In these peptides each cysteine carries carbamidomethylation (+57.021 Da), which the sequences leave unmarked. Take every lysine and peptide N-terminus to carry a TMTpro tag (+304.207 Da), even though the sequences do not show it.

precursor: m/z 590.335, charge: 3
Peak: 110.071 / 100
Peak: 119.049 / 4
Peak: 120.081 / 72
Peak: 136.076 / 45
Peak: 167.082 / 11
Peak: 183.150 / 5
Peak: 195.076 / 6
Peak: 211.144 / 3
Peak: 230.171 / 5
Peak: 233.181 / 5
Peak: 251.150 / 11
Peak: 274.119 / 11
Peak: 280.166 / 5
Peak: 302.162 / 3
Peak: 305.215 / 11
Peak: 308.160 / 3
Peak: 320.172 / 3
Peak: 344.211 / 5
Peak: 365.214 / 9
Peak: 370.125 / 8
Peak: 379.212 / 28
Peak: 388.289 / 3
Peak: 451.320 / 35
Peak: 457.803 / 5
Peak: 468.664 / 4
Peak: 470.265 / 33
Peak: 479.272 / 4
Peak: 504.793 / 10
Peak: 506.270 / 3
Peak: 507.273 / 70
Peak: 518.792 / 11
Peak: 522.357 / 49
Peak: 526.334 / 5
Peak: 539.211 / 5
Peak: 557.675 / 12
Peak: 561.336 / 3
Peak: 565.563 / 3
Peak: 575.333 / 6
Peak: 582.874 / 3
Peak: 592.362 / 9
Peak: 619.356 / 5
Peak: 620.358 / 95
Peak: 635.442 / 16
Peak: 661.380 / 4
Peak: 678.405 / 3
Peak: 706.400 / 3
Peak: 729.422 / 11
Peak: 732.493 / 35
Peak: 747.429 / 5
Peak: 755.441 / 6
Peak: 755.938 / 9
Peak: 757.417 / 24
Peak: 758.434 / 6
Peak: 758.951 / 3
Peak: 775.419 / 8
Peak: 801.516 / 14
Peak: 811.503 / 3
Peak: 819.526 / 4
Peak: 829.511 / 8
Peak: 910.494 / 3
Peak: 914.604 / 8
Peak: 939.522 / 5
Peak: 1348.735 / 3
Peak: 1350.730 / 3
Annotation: {"y1 +K": 451.320, "y2 +A": 522.357, "y3 +L": 635.442, "y4 +P": 732.493, "b2 +SD": 507.273, "b3 +L": 620.358, "b4 +H": 757.417, "b4²⁺": 379.212, "y5-H3PO4": 801.516, "y6-H3PO4": 914.604, "y6-H3PO4²⁺": 457.803, "y7-H3PO4²⁺": 526.334, "y8-H3PO4²⁺": 582.874, "b6-H3PO4": 939.522, "b6-H3PO4²⁺": 470.265, "b7-H3PO4²⁺": 518.792, "a3": 592.362, "a4": 729.422, "precursor-H3PO4³⁺": 557.675, "internal PL-CO": 183.150, "internal PL": 211.144, "internal LH": 251.150, "imm H": 110.071, "tag ion": 305.215}
Call: SDLHIS(ph)PLAK
Certainty: 99%
Modifications: phosphorylation on S6
Bond coverage: 7 of 9
Protein: Protein Wiz (WIZ, O95785)
Protein positions: 1129-1138
Observed mass: 1767.983 Da
Order taken from the database: S1-D2, I5-S6

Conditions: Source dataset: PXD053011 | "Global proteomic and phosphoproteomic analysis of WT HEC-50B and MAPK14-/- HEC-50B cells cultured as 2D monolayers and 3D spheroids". organism=Homo sapiens. Sample details: strain: HEC-50B; material: cells; time: 12 days culture; extract: phosphopeptides (Fe-NTA enrichment); mixed conditions: wild type and MAPK14 knockout, 2D monolayer and 3D spheroid; fraction: 3. Proteolysis: trypsin. These are HCD spectra acquired on Orbitrap Exploris 480.